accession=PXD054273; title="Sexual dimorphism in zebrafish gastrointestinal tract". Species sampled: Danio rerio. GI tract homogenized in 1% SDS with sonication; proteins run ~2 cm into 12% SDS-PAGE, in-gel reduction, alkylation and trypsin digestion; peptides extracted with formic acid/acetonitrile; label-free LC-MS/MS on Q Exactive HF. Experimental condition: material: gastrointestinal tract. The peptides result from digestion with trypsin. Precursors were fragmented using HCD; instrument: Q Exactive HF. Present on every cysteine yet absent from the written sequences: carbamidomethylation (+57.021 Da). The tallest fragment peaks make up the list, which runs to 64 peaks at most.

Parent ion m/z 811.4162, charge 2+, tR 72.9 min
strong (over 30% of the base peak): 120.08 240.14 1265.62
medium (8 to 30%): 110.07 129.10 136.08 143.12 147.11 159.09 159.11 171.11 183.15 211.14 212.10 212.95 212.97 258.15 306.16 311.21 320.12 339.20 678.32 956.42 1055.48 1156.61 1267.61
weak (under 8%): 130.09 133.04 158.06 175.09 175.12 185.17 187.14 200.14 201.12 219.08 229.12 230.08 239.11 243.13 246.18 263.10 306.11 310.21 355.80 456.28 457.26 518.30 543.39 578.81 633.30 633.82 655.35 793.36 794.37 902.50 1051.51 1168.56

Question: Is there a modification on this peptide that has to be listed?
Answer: No.

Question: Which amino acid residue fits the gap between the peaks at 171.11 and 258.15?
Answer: That is a gap of 87.04, so it matches serine (S) (residue mass 87.03).

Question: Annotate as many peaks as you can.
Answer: 136.08 (imm. Y), 143.12 (a2), 171.11 (b2), 175.12 (y1), 183.15 (int PI-CO), 201.12 (int IS), 211.14 (int PI), 229.12 (int DI), 240.14 (b3-H2O), 258.15 (b3), 306.16 (y2), 310.21 (int VPI), 339.20 (b4-H2O), 678.32 (y6), 956.42 (y8), 1055.48 (y9), 1168.56 (y10), 1265.62 (y11)

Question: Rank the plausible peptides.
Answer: {"GISVPIVYDIGSDMR": "99%"}

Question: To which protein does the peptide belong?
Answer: Intelectin-1 isoform X1 (itln1, A0AC58JFF1), residues 206 to 220.

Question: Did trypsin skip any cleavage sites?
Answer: Zero.

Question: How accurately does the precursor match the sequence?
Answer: The theoretical value, m/z 811.4163, yields a relative error of -0.2 ppm.